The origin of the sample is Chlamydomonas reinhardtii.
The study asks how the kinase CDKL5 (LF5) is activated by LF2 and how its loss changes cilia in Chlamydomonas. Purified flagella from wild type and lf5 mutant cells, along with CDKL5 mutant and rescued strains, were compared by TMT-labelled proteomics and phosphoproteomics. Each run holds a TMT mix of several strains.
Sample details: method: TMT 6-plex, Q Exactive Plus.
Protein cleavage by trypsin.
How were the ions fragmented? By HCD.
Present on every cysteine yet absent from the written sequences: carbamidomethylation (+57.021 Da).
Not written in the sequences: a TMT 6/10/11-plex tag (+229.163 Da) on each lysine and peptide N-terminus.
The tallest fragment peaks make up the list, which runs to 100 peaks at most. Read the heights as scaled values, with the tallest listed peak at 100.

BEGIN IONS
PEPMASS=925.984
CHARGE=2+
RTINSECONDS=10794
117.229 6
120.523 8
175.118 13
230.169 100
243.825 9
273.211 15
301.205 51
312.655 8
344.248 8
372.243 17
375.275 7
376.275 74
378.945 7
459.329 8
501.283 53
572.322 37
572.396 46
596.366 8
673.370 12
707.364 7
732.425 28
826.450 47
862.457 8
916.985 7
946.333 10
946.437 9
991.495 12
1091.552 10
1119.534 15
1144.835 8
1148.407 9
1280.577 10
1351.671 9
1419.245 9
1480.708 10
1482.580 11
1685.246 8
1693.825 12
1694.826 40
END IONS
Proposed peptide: AAEATSTEECPVK (near certain)
Chemical formula: C72[13C]8H133N17[15N]2O28S
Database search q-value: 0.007
Source protein: S1 motif domain-containing protein (CHLRE_12g490000v5, A0A2K3D261)
Species: Chlamydomonas reinhardtii
Peak annotations:
230.169: cleaved tag
273.211: a1+
301.205: b1+
344.248: a2+
372.243: b2+
376.275: y1+
501.283: b3+
572.322: b4+
572.396: y3+
673.370: b5+
732.425: y4+
1091.552: y7+
1119.534: b9+